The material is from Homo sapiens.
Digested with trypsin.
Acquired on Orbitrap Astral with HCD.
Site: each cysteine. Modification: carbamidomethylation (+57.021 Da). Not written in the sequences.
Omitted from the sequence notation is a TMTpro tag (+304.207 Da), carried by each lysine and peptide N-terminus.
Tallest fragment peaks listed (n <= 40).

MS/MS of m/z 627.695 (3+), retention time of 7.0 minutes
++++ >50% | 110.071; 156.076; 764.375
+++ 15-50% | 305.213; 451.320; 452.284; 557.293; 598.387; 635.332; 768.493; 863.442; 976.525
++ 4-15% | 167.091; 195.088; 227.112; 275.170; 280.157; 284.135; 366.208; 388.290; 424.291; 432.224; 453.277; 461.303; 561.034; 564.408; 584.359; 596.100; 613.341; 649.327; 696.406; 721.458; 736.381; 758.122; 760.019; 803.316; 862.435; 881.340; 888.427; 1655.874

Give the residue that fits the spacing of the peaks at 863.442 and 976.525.
Peak-to-peak difference 113.083; matches leucine or isoleucine (L/I), residue mass 113.084.

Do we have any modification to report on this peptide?
Negative.

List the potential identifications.
TNDEVIHGIFK
Match confidence: very strong

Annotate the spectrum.
110.071 (immonium H), 167.091 (HG-CO internal), 195.088 (HG internal), 305.213 (intact tag), 451.320 (y1), 453.277 (y5 2+), 557.293 (b7 2+), 598.387 (y2), 635.332 (b3), 736.381 (a4), 764.375 (b4), 768.493 (y4), 863.442 (b5), 976.525 (b6)

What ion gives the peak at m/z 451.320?
The peak at m/z 451.320 is assigned to y1, which represents the last residue (K), charge 1+.

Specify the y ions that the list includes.
y1, y2, y4 and y5.

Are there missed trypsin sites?
Zero.